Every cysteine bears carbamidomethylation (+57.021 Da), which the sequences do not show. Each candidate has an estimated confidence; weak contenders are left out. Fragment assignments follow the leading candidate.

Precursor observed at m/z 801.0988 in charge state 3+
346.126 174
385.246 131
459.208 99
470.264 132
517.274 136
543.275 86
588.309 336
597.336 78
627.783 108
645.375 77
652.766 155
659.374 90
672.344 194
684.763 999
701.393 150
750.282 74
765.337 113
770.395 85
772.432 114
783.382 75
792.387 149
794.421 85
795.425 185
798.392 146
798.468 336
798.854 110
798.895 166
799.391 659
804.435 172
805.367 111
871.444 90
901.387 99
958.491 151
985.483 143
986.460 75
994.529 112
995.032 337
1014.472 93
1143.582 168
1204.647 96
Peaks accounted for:
b13++ 659.374
y6 672.344
y7-NH3 783.382
parent-NH3+++ 795.425
y8 871.444
y9 985.483
b10 994.529
y19++ 995.032
b12 1204.647
Proposed peptide: LEAVPKPGDSPIIVNAQSSSVHR
Estimated confidence: fairly confident, 90%
Elemental formula: C104H173N31O34 | Monoisotopic mass: 2400.2761 Da | Precursor mass error: -0.6 ppm | Share of listed intensity explained: 19% | Cleavages seen: 7 of 22 | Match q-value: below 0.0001 | Precursor neutral mass: 2400.275 Da | Residues whose order the peaks leave open: L1-V4, P5-S10, P11-I12, A16-Q17, S18-R23

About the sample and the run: Organism(s): Arabidopsis thaliana. The sample: extract: IgG bead affinity purification, in-gel tryptic digest. enzyme=trypsin. The peptides were measured on maXis.